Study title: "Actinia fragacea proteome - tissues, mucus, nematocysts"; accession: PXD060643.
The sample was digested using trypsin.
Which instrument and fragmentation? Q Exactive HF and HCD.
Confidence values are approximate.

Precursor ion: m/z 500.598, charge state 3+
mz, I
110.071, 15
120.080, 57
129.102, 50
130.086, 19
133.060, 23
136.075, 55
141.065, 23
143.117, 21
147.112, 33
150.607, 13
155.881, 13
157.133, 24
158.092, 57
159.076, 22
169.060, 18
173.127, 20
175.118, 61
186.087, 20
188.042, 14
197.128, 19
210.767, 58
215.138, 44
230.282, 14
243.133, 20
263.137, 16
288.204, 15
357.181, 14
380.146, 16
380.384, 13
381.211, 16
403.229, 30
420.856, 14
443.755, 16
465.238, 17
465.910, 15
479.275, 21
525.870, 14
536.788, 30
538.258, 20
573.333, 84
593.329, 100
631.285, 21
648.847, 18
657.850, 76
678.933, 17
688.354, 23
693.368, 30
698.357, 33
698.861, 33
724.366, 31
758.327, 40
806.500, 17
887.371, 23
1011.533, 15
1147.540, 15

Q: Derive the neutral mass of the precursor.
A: Using (m/z − 1.00728) × 3, the mass is 1498.772 Da.

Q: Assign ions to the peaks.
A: 175.118 is y1 +R | 403.229 is y3 +LD | 573.333 is y5 +GI | 688.354 is y6 +N(deam) | 479.275 is y8^2 +RL | 536.788 is y9^2 +D | 593.329 is y10^2 +I | 657.850 is y11^2 +E | 693.368 is y12^2 +A | 186.087 is b2 +NA | 648.847 is y11-H2O^2 | 169.060 is b2-NH3 | 158.092 is a2

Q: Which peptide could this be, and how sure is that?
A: NAEIDRLN(deam)GILDR [0.99]

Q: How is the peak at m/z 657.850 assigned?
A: The ion observed at m/z 657.850 is y11^2. It represents the last 11 residues (EIDRLNGILDR), charge 2+.

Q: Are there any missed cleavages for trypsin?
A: 1 altogether: after R6.

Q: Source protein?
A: GRIP and coiled-coil domain-containing protein 2-like (LOC116301995, A0A6P8IJG5, Actinia tenebrosa), residues 636 to 648.